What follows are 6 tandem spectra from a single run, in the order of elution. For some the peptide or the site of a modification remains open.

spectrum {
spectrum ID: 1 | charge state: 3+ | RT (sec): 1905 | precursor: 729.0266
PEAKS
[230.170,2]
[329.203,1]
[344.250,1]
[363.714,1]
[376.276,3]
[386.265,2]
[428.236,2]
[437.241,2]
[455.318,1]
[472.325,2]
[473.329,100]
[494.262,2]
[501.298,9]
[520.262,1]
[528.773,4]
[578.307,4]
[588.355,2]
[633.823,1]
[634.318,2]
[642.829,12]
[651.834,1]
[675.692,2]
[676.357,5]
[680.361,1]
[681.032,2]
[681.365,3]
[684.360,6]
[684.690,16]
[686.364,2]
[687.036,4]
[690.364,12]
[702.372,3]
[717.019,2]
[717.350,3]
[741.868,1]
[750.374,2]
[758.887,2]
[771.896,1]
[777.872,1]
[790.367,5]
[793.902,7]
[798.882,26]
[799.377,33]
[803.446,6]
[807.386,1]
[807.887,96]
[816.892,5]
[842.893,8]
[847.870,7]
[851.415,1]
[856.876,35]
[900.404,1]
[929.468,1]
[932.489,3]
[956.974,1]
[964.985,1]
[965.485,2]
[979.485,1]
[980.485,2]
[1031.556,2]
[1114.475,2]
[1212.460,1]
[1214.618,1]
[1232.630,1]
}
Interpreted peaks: y1+ +K(tmt) (376.276), y2+ +P (473.329), y3+ +D (588.355), y5+ +NT (803.446), y6+ +E (932.489), y7+ +V (1031.556), y12++ (842.893), y13++ +D (900.404), b2+ +(tmt)-RD (501.298), b3++ +R (329.203), b5++ +SE (437.241), b6++ +N (494.262), b12++ (856.876), y2-H2O+ (455.318), y9-H3PO4+ (1214.618), y12-H3PO4++ (793.902), y13-H3PO4++ (851.415), b4-H2O++ (363.714), b5-H2O++ (428.236), b7-H3PO4++ (528.773), b8-H3PO4++ (578.307), b9-H3PO4++ (642.829), b11-H3PO4++ (750.374), b12-H3PO4++ (807.887), b12-H2O++ (847.870), whole tag (230.170)
Potential peptides:
1. (tmt)-RDRSENS(ph)VENTDPK(tmt) (likely)
2. (tmt)-RDRS(ph)ENSVENTDPK(tmt) (unlikely)
These differ only in where the modification sits.
Taxon: Plasmodium falciparum

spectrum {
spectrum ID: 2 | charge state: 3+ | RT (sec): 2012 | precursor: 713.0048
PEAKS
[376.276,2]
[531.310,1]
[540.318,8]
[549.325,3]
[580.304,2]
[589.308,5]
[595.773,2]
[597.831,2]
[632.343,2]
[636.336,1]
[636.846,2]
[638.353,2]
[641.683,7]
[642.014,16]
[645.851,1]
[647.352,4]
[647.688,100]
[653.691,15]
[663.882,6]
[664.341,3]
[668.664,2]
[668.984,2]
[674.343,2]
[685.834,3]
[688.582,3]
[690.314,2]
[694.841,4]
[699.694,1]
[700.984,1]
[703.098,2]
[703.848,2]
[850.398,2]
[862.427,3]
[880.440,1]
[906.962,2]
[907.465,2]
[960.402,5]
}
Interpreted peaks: y1+ +K(tmt) (376.276), y7++ (589.308), b2+ +(tmt)-RY (549.325), b5+ +S(ph)ED (960.402), y7-H3PO4++ (540.318), y7-H2O++ (580.304), y8-H3PO4++ (597.831), b5-H3PO4+ (862.427)
Potential peptides:
1. (tmt)-RYS(ph)EDS(ph)RINNHK(tmt) (probable)
Matched intensity: 13%
Taxon: Plasmodium falciparum
Order not shown by the fragments: R1-Y2, S3-D5, S6-H11

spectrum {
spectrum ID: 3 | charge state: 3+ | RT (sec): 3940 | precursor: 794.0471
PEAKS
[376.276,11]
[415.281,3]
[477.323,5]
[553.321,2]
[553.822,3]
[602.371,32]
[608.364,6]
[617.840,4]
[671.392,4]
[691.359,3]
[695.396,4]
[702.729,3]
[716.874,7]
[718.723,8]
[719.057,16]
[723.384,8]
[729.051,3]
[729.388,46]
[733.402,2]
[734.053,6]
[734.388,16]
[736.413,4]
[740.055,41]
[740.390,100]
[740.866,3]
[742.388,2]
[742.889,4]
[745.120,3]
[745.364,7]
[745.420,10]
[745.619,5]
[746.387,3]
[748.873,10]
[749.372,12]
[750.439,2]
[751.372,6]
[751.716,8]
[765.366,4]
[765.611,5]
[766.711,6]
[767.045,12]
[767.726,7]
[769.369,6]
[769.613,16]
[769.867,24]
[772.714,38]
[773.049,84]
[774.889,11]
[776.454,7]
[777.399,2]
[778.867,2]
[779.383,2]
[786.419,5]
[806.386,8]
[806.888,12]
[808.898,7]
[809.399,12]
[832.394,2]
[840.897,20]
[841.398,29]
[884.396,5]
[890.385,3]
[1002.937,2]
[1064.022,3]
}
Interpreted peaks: y1+ +K(tmt) (376.276), y3+ +PE (602.371), y4+ +S(ph) (769.369), y5+ +D (884.396), b3++ +(tmt)-K(tmt)LE (415.281), b5++ +M(ox)E (553.321), b6++ +E (617.840), b7++ +M(ox) (691.359), b8++ +D (748.873), b9++ +D (806.386), b12++ +S(ph)PE (1002.937), y4-H3PO4+ (671.392), y5-H3PO4+ (786.419), b10-H3PO4++ (840.897), precursor-CH4SO+++ (772.714), b5++ M+1 (553.822), b8++ M+1 (749.372), precursor-CH4SO+++ M+1 (773.049), b9++ M+1 (806.888), b10-H3PO4++ M+1 (841.398)
Potential peptides:
1. (tmt)-K(tmt)LEM(ox)EEM(ox)DDS(ph)PEK(tmt) (confident)
Matched intensity: 39%
Taxon: Plasmodium falciparum
Order not shown by the fragments: K1-E3, M4-E5, P11-E12

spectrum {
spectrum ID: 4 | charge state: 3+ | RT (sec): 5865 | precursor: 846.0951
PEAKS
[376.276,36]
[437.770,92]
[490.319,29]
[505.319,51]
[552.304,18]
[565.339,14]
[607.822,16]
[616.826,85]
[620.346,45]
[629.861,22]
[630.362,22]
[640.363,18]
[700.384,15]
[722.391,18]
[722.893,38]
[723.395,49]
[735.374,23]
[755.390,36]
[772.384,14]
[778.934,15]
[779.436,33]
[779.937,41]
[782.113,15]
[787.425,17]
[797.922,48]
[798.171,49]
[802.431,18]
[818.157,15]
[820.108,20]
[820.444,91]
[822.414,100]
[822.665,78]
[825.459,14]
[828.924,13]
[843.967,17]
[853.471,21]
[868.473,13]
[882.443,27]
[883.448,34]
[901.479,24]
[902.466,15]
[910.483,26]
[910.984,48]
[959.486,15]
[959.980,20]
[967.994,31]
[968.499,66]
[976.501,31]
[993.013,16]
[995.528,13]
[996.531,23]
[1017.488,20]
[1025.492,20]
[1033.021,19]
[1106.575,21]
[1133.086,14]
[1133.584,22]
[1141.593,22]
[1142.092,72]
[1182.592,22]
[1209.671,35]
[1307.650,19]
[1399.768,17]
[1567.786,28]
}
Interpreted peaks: y1+ +K(tmt) (376.276), y2+ +E (505.319), y3+ +D (620.346), y4+ +D (735.374), y5+ +F (882.443), y6+ +L (995.528), b9-H3PO4++ (722.391), b10-H3PO4++ (778.934)
Potential peptides:
1. (tmt)-ELK(tmt)S(ph)TEEGELFDDEK(tmt) (possible)
2. (tmt)-ELK(tmt)ST(ph)EEGELFDDEK(tmt) (unlikely)
These differ only in where the modification sits.
Taxon: Plasmodium falciparum

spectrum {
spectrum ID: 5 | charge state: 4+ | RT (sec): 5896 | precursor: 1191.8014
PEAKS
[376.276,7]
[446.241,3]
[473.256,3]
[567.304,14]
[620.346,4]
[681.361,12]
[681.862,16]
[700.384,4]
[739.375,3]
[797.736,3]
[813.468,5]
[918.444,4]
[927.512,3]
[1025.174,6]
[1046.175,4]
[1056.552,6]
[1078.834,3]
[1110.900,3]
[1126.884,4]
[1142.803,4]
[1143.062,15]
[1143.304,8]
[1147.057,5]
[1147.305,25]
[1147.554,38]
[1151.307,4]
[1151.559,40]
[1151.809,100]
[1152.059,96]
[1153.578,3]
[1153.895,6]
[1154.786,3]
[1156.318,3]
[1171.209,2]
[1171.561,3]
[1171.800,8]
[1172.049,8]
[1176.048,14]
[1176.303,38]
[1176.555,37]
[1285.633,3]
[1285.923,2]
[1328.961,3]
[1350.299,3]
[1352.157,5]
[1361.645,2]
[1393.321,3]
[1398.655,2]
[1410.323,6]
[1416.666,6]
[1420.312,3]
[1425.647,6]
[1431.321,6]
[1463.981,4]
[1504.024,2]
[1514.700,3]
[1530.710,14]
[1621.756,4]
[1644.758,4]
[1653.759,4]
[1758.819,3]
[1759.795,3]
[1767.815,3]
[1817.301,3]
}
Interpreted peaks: y1+ +K(tmt) (376.276), y3+ +ED (620.346), y5++ +RD (446.241), y7++ +LE (567.304), y9++ +LD (681.361), y13++ (918.444), y22+++ (1078.834), y31+++ (1431.321), b2+ +(tmt)-NE (473.256), b4+ +NL (700.384), b5+ +L (813.468), b6+ +N (927.512), b7+ +E (1056.552), b11+ (1530.710), b12+ +N (1644.758), b8-NH3+ (1153.578), b10-NH3+ (1398.655), y9++ M+1 (681.862)
Potential peptides:
1. (tmt)-NENLLNENNMDNINM(ox)QEK(tmt)S(ph)ETEEDLDLERDEDK(tmt) (probable)
Matched intensity: 17%
Taxon: Plasmodium falciparum
Order not shown by the fragments: N1-E2, N3-L4, N8-D11, I13-E20, T21-D24, L25-D26, L27-E28, R29-D30, E31-D32

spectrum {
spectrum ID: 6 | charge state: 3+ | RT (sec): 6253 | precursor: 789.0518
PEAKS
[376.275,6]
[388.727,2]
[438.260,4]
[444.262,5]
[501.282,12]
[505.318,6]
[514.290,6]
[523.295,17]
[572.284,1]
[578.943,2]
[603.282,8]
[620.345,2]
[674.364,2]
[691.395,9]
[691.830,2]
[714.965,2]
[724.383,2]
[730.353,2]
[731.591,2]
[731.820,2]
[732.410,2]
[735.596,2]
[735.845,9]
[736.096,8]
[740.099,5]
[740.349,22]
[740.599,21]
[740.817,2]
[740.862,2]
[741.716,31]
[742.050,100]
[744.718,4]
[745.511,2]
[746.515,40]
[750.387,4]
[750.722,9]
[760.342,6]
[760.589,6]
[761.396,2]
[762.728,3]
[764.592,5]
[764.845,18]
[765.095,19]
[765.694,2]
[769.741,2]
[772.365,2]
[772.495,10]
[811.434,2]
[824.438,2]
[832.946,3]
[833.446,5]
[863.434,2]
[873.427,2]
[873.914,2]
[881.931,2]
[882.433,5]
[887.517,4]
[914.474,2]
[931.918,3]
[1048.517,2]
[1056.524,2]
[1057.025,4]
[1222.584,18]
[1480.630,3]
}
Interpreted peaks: y1+ +K(tmt) (376.275), y2+ +E (505.318), y3+ +D (620.345), y4++ +R (388.727), y5++ +V (438.260), y7++ +TS(ph) (572.284), y12++ (881.931), b3+ +(tmt)-EED (603.282), b5+ +IF (863.434), b8+ +LMD (1222.584), y7-H3PO4++ (523.295), y12-H3PO4++ (832.946), y12-NH3++ (873.427), y12-H3PO4++ M+1 (833.446), y12++ M+1 (882.433)
Potential peptides:
1. (tmt)-EEDIFLMDTS(ph)VRDEK(tmt) (likely)
2. (tmt)-EEDIFLMDT(ph)SVRDEK(tmt) (unlikely)
These differ only in where the modification sits.
Taxon: Plasmodium falciparum

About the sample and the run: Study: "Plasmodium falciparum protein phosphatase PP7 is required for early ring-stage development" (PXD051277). Organism: Plasmodium falciparum 3D7. Cleaved with trypsin. The peptide ions were fragmented by CID; the mass spectrometer was Orbitrap Eclipse.